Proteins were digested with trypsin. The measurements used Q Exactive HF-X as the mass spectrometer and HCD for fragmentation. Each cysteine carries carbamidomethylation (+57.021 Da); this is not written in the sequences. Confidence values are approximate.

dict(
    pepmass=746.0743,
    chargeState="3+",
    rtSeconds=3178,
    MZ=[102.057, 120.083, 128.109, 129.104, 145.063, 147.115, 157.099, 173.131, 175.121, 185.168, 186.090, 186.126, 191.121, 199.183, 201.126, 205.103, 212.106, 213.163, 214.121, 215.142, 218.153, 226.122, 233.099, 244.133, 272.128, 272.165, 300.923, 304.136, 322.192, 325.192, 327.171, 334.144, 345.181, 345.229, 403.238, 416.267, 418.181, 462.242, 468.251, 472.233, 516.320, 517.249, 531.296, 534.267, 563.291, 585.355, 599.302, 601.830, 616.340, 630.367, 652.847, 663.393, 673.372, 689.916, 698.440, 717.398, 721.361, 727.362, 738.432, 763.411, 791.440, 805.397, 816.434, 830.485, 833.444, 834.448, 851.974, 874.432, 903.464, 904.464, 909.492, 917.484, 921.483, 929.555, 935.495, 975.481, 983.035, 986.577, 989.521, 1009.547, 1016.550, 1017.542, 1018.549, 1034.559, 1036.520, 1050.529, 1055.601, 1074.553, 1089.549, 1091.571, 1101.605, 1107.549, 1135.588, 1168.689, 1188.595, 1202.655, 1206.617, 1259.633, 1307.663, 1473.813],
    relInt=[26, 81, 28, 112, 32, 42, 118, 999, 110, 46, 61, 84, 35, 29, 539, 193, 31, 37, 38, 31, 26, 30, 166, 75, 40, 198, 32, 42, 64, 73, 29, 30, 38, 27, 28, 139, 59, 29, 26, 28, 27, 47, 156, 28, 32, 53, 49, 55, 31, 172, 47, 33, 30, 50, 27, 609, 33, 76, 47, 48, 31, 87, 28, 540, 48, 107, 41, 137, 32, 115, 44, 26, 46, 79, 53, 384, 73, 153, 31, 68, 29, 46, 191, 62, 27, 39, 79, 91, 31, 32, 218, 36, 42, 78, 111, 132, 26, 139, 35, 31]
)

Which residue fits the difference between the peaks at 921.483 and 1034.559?
The step is 113.076; leucine or isoleucine (L/I) has residue mass 113.084 and matches it.

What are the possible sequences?
SIAFDKTGTLTN[+0.9840]GVLSVDQIR
Posterior probability: 99%

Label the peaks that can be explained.
a2 173.131, y6 717.398, y7 830.485, b2 201.126, y10 1101.605, b3 272.165, y19^2 1018.549, y5 630.367, y4 531.296, y9 986.577, y3 416.267, y11 1202.655, int GV 157.099, int GV-CO 129.104, y1 175.121, F immonium 120.083, y8 929.555, int DK 244.133, y18^2 983.035, y19-H2O^2 1009.547, b10 1034.559, y11^2 601.830, b7 763.411, b10-NH3 1017.542, b9 921.483, int VL-CO 185.168, y17^2 909.492, y16^2 851.974, int N[+0.9840]GV 272.128, int DKT 345.181, int VL 213.163, b13 1307.663, b9-H2O 903.464, y14 1473.813, int TL 215.142, int AFD 334.144, b10-H2O 1016.550, int AFDK 462.242, int DKT-H2O 327.171, b5 534.267

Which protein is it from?
Cd(2+)-exporting ATPase (cadA, A0A7Z8CZW0, Carnobacterium divergens), residues 300 to 320.